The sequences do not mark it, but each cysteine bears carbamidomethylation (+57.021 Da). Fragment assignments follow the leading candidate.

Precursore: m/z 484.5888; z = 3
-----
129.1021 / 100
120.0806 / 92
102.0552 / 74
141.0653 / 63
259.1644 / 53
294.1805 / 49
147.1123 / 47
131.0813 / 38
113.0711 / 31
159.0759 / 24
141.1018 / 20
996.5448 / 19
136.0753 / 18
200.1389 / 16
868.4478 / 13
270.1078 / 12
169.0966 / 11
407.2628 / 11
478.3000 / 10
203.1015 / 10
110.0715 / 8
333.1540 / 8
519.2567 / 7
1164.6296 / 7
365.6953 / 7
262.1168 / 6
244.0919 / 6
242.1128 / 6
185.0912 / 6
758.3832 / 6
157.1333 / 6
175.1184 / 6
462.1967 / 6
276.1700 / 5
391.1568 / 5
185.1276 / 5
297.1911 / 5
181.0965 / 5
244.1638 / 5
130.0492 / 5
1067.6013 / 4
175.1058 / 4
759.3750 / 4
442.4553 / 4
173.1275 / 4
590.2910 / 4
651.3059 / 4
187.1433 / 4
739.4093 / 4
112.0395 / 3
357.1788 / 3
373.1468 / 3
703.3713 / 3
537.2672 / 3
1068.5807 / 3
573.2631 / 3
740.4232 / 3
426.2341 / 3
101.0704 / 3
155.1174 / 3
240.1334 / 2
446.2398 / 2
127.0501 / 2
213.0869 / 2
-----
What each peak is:
mz,ion
129.1021,y1-H2O
120.0806,F immonium
102.0552,E immonium
141.0653,b2-H2O
294.1805,y2
147.1123,y1
131.0813,a2
159.0759,b2
141.1018,PA-CO internal
996.5448,y8
200.1389,AK internal
868.4478,y7
270.1078,b3-H2O
169.0966,PA internal
407.2628,y3
478.3000,y4
333.1540,NFA internal
519.2567,KENF internal
1164.6296,y10
262.1168,NF internal
244.0919,EN internal
157.1333,AI-CO internal
462.1967,ENFA internal
276.1700,y2-H2O
391.1568,ENF internal
185.1276,AI internal
297.1911,PAK internal
739.4093,y6
357.1788,b7 2+
373.1468,ENF-H2O internal
426.2341,EPAK internal
446.2398,NFAI internal
Top hit: GTEPAKENFAIFK
Reliability: 0.99
Also possible: nothing close
Elemental formula: C67H102N16O20; Monoisotopic mass: 1450.7456 Da; Error: -0.7 ppm; Matched intensity: 75%; Bonds covered: 9 of 12; Protein match: Deacetylase PdaC domain-containing protein (HMPREF9195_01184, A0AA87NS56); Neutral mass: 1450.745 Da; Residues the ladder does not order: G1-T2, P4-A5, N8-F9

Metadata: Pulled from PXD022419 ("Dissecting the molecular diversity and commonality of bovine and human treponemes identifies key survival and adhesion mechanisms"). Experimental condition: material: cell pellet. Digestion was done with trypsin. The mass spectrometer used for acquisition was Q Exactive.